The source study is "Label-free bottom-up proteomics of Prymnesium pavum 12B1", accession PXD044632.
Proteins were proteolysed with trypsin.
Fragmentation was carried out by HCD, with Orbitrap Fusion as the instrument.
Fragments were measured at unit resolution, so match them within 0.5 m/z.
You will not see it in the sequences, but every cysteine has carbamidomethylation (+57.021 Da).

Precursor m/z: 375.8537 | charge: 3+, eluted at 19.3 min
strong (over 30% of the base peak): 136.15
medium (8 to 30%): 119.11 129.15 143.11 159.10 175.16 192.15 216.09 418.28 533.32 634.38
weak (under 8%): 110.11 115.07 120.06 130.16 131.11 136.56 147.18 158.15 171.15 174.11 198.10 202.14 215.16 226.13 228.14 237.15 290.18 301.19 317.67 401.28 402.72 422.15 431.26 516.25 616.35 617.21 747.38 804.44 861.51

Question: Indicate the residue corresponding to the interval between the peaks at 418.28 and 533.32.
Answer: Observed 115.04, residue mass 115.03, matched to aspartate (D).

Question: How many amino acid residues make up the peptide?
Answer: A total of 10 residues.

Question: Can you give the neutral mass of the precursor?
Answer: Result 1124.539 Da; calc: (m/z − 1.00728) × 3.

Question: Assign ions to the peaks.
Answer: Imm-Y 136.15; y1-NH3 158.15; y1 175.16; a2 237.15; y2 290.18; y5²⁺ 317.67; y3-NH3 401.28; y7²⁺ 402.72; y3 418.28; y8²⁺ 431.26; y4-NH3 516.25; y4 533.32; y5-H2O 616.35; y5 634.38; y6 747.38; y7 804.44; y8 861.51

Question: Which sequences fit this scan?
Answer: YTGGLTDKDR
How sure: confident, 99%

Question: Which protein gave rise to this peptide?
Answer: NADH dehydrogenase [ubiquinone] flavoprotein 1, mitochondrial (AB1Y20_008439, A0AB34IT19), residues 29 to 38.

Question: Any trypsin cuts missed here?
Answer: Number missed: 1, directly after K8.

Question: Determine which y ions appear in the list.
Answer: y1, y2, y3, y4, y5, y6, y7 and y8.

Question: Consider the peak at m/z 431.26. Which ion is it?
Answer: m/z 431.26 is labelled y8²⁺, which refers to the last 8 residues (GGLTDKDR), charge 2+.